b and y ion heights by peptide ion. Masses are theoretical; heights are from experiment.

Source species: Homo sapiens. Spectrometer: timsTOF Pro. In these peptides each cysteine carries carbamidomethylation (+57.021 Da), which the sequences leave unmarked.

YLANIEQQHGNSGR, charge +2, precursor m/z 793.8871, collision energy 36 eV
'232.140' '930' y2
'277.155' '603' b2
'348.192' '655' b3
'433.215' '810' y4
'462.235' '155' b4
'490.237' '207' y5
'575.319' '672' b5
'627.296' '327' y6
'755.354' '620' y7
'883.413' '999' y8
'960.479' '413' b8
'1012.456' '637' y9
'1097.537' '603' b9
'1125.540' '792' y10
'1239.583' '879' y11
'1310.620' '172' y12
'1355.634' '740' b12

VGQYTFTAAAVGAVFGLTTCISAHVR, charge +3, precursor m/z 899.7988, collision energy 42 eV
'285.156' '695' b3
'285.161' '504' y5(2+)
'411.246' '171' y3
'472.243' '276' y8(2+)
'482.283' '219' y4
'549.267' '685' b5
'569.315' '514' y5
'607.819' '999' y11(2+)
'681.353' '371' y12(2+)
'682.399' '400' y6
'696.335' '619' b6
'842.430' '190' y7
'844.451' '742' y16(2+)
'879.970' '342' y17(2+)
'915.488' '266' y18(2+)
'939.457' '200' b9
'943.478' '380' y8
'951.007' '86' y19(2+)
'1001.531' '771' y20(2+)
'1044.526' '742' y9
'1075.065' '438' y21(2+)
'1109.563' '86' b11
'1125.589' '333' y22(2+)
'1157.609' '476' y10
'1166.584' '200' b12
'1207.120' '181' y23(2+)
'1214.631' '552' y11
'1237.621' '238' b13
'1299.660' '86' y25(2+)
'1361.699' '371' y12
'1460.768' '438' y13
'1588.826' '86' y15

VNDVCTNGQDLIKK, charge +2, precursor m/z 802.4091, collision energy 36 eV
'275.208' '327' y2
'329.146' '999' b3
'388.292' '195' y3
'428.214' '336' b4
'501.376' '407' y4
'588.245' '283' b5
'616.403' '168' y5
'689.292' '300' b6
'801.483' '80' y7
'915.526' '230' y8
'1016.573' '212' y9
'1103.442' '557' b10
'1176.604' '645' y10
'1329.610' '80' b12
'1390.699' '416' y12